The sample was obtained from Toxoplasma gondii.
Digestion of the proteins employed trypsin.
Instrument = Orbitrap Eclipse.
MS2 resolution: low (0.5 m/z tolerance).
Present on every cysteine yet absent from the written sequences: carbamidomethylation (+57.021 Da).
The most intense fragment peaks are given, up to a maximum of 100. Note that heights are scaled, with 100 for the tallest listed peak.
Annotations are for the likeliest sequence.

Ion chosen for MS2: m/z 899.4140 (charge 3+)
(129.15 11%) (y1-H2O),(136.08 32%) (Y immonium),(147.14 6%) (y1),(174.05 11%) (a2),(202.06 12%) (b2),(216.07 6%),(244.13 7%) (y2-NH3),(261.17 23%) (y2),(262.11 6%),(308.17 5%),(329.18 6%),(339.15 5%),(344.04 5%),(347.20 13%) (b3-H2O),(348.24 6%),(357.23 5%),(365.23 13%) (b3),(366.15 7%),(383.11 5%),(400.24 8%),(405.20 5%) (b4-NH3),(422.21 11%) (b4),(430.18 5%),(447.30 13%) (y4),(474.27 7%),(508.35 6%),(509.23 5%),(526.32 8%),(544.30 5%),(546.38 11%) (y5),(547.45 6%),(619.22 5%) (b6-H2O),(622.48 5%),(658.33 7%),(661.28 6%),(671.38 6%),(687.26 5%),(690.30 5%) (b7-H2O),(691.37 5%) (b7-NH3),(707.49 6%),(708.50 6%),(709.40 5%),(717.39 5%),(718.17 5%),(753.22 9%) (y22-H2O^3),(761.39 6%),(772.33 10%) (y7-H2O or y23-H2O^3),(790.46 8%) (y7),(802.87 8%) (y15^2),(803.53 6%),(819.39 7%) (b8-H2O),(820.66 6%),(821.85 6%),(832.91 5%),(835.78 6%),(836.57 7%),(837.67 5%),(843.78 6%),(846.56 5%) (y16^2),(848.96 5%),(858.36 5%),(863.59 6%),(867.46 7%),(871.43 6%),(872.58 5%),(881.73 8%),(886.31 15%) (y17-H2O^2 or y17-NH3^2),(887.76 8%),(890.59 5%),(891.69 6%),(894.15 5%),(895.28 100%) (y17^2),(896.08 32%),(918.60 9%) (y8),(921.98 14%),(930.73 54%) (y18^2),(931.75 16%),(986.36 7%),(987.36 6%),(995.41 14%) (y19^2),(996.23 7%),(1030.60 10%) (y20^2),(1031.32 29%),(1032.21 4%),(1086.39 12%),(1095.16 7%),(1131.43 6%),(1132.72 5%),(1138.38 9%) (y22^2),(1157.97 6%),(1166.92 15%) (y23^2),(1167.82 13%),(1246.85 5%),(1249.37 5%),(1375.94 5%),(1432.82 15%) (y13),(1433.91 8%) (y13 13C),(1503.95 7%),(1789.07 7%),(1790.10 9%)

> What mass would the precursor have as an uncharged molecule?
2695.220 Da, calculated as (m/z − 1.00728) × 3.

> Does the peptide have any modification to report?
No.

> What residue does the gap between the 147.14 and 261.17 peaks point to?
The separation is 114.03, consistent with asparagine (N) at residue mass 114.04.

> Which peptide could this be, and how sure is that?
1. NSYGSQAEAPSTAGEDNVKEDVSVNK	99%